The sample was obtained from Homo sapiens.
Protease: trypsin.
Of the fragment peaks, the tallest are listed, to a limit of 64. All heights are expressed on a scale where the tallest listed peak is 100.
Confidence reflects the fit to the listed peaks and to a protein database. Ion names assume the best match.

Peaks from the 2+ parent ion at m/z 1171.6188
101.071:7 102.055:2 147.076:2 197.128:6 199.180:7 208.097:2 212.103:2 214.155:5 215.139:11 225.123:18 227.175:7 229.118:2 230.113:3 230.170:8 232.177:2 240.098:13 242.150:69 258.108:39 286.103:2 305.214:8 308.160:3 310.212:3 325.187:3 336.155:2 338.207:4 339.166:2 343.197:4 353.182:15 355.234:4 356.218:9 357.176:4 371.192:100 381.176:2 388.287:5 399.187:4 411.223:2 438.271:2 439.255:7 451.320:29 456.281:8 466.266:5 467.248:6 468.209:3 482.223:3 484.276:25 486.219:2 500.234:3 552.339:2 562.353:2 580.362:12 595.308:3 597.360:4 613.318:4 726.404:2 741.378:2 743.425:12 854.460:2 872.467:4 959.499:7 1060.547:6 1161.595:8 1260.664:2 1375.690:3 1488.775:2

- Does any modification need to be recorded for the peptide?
  Yes, the peptide is modified: a TMTpro tag on K17.

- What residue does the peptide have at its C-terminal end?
  Lysine, written K.

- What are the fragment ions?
  y1 +K(tmtpro) at 451.320, y2 +E at 580.362, y3 +Y at 743.425, y4 +E at 872.467, y5 +S at 959.499, y6 +T at 1060.547, y7 +T at 1161.595, y8 +V at 1260.664, y9 +D at 1375.690, y10 +L at 1488.775, b2 +IQ at 242.150, b3 +E at 371.192, b4 +I at 484.276, b5 +I at 597.360, b6 +E at 726.404, b7 +Q at 854.460, y2-18 at 562.353, b2-17 at 225.123, b3-18 at 353.182, b4-18 at 466.266, b4-17 at 467.248, a2 at 214.155, a3 at 343.197, a4 at 456.281, II-28 internal at 199.180, II internal at 227.175, LD internal at 229.118, QE-28 internal at 230.113, QE-18 internal at 240.098, QE internal at 258.108, EII-18 internal at 338.207, EII internal at 356.218, QLD internal at 357.176, EQLD internal at 486.219, Imm-Q at 101.071, Imm-E at 102.055, tag ion at 305.214

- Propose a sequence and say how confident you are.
  IQEIIEQLDVTTSEYEK(tmtpro), probability 0.99

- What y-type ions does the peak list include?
  y1, y2, y3, y4, y5, y6, y7, y8, y9 and y10.

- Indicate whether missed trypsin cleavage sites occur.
  None were missed.

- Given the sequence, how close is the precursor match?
  The calculated m/z equals 1171.6185; accordingly, the error equals +0.2 ppm.

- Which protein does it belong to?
  60 kDa heat shock protein, mitochondrial (HSPD1, P10809), residues 371 to 387.